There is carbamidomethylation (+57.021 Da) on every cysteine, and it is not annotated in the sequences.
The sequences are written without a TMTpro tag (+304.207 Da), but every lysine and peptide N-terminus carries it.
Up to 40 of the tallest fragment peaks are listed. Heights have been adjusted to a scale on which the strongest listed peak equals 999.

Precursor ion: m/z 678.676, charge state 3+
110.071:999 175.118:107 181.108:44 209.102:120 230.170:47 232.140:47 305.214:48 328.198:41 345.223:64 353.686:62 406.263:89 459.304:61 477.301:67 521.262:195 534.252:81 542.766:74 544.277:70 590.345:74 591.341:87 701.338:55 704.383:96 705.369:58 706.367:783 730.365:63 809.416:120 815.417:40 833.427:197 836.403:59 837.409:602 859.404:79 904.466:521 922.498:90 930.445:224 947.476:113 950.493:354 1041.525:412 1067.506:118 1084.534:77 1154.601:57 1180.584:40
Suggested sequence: TANDMIHAEN(deam)MRLGR
Posterior probability: 0.40
Close rivals: TANDMIHAENMR(cit)LGR - 0.35
Localization is not certain.
Observed mass: 2033.006 Da
Ions assigned (top candidate): immonium H 110.071, y1 175.118, int HA-CO 181.108, int HA 209.102, y2 232.140, cleaved tag 305.214, y3-NH3 328.198, y3 345.223, b1 406.263, b2 477.301, y9-NH3++ 534.252, y9++ 542.766, b7++ 544.277, b3 591.341, b4 706.367, y6-NH3 730.365, a5 809.416, b12-H2O++ 836.403, b5 837.409, y7-NH3 859.404, a6 922.498, b14++ 930.445, y8 947.476, b6 950.493, y9-NH3 1067.506, y9 1084.534, y10-NH3 1180.584

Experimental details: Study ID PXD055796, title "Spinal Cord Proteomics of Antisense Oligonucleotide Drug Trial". The analysed material came from Homo sapiens. Proteolytic enzyme: trypsin. The mass spectrometer used was Orbitrap Astral, with HCD as the fragmentation method.